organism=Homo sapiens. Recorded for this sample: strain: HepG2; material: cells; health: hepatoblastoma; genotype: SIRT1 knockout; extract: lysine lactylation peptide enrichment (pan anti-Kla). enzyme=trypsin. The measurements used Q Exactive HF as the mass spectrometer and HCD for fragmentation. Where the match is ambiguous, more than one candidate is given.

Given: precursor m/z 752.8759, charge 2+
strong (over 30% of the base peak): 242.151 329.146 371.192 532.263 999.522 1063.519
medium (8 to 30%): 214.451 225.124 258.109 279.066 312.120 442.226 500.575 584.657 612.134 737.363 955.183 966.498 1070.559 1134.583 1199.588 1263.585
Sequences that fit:
1) LQEAPSAASQM[+15.9949]K[+72.0211]R	weak
Fragment assignments: 737.36 = y5; 1063.52 = y9; 532.26 = y9^2; 1263.59 = y11 +EA; 242.15 = b2 +LQ; 371.19 = b3 +E; 442.23 = b4 +A; 999.52 = y9-CH4SO; 1070.56 = y10-CH4SO; 225.12 = b2-NH3; 258.11 = int(QE); 329.15 = int(QEA)